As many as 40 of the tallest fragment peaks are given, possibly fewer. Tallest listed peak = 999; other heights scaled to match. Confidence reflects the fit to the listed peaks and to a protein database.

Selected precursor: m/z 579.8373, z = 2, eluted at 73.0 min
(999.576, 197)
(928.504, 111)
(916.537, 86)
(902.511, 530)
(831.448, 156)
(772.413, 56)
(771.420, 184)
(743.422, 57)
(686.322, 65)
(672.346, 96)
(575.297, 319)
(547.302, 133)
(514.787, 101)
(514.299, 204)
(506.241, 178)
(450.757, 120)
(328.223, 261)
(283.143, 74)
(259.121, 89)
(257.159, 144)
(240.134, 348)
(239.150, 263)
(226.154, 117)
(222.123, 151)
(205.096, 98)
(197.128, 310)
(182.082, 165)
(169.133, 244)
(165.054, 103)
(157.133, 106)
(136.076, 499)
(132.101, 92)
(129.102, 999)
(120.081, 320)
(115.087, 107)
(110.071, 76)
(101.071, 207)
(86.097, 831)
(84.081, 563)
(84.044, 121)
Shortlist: {"KQPKYWPVI": "99%"}
Calculated monoisotopic mass: 1157.6597 Da; Order not shown by the fragments: K1-Q2, P3-Y5
Annotation: {"imm(Q-NH3)": 84.044, "imm(K-NH3)": 84.081, "imm(L/I)": 86.097, "imm(Q)": 101.071, "y1": 132.101, "imm(Y)": 136.076, "b2-H2O": 239.150, "b2-NH3": 240.134, "b2": 257.159, "y3": 328.223, "y4": 514.299, "internal-PKYW": 575.297, "internal-PKYWP": 672.346, "internal-PKYWPV": 771.420, "b6": 831.448, "y7": 902.511, "b7": 928.504}

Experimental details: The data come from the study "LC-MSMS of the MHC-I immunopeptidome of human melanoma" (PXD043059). The biological source of the sample is Homo sapiens. Digestion enzyme: none used. These spectra were measured on orbitrap.